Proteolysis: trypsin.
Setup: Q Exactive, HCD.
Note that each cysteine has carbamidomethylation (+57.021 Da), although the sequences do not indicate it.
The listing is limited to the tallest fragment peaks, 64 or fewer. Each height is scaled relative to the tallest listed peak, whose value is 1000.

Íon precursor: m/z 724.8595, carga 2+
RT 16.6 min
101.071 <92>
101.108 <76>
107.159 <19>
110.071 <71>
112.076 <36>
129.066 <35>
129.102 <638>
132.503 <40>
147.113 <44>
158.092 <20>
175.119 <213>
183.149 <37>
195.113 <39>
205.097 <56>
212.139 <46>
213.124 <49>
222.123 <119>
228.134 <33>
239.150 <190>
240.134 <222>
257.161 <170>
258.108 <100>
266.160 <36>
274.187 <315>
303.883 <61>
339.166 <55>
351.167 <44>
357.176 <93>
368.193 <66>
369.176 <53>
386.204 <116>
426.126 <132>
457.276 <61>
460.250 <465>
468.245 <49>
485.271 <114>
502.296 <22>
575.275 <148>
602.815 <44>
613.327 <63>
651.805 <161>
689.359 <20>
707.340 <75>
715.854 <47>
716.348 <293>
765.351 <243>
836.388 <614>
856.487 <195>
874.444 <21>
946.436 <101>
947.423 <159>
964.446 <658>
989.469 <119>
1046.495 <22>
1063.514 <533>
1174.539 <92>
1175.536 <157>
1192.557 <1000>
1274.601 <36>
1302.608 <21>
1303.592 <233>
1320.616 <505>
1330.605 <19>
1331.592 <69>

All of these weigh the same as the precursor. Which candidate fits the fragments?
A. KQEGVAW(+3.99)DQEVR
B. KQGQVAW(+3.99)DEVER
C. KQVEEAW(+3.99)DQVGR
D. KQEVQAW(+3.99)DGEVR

Answer: D (KQEVQAW(+3.99)DGEVR). How many b and y ions does each candidate match? 12 for A, 6 for B, 7 for C and 19 for D.

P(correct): 90%
Explained peaks: imm. Q at 101.071, a1 at 101.108, y1-NH3 at 158.092, y1 at 175.119, VQ internal at 228.134, b2-H2O at 239.150, b2-NH3 at 240.134, b2 at 257.161, QE internal at 258.108, y2 at 274.187, QEV-H2O internal at 339.166, QEV internal at 357.176, b3-H2O at 368.193, b3-NH3 at 369.176, b3 at 386.204, a4 at 457.276, y4 at 460.250, b4-NH3 at 468.245, b4 at 485.271, y5 at 575.275, b5 at 613.327, y11-H2O^2+ at 651.805, parent-H2O^2+ at 715.854, parent-NH3^2+ at 716.348, y6 at 765.351, y7 at 836.388, b7 at 874.444, y8-H2O at 946.436, y8-NH3 at 947.423, y8 at 964.446, b8 at 989.469, b9 at 1046.495, y9 at 1063.514, y10-H2O at 1174.539, b10 at 1175.536, y10 at 1192.557, b11 at 1274.601, y11-H2O at 1302.608, y11-NH3 at 1303.592, y11 at 1320.616